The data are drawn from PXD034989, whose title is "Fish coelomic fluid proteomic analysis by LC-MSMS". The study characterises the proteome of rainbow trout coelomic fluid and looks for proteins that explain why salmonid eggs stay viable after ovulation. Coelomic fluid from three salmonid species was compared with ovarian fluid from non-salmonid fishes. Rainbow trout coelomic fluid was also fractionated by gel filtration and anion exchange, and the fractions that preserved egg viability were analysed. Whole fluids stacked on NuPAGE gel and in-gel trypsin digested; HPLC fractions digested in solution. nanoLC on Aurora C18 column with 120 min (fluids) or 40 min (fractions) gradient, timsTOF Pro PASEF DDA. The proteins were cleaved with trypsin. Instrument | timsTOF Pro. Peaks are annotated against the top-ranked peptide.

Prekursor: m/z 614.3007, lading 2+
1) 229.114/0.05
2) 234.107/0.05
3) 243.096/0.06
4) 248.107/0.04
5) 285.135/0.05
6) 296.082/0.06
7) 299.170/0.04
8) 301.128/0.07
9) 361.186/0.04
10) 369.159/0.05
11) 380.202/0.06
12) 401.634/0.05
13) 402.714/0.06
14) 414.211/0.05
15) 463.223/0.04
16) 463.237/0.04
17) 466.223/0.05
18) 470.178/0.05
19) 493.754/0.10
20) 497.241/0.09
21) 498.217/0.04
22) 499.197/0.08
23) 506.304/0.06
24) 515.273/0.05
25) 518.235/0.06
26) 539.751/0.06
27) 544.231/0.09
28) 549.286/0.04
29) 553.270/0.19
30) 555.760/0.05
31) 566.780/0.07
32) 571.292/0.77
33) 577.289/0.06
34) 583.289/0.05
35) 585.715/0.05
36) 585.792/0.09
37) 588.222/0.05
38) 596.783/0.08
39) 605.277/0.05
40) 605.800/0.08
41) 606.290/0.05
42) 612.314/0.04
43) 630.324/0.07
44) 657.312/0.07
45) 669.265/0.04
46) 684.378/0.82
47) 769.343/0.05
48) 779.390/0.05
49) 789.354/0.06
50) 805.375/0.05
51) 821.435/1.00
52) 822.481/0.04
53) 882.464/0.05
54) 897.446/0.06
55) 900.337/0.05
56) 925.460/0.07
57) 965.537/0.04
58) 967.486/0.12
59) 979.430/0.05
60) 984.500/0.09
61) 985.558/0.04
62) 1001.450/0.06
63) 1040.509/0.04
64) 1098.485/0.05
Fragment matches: 821.435 -> y7 | 684.378 -> y6 | 571.292 -> y5 | 984.500 -> y8 | 497.241 -> y4-NH3 | 585.792 -> y9²⁺ | 544.231 -> b4 | 657.312 -> b5 | 301.128 -> internal-YH | 414.211 -> internal-YHL
Best match: GWYHLGTHTR (prob. 99%)
Monoisotopic mass: 1226.5945 Da
Share of listed intensity explained: 50%
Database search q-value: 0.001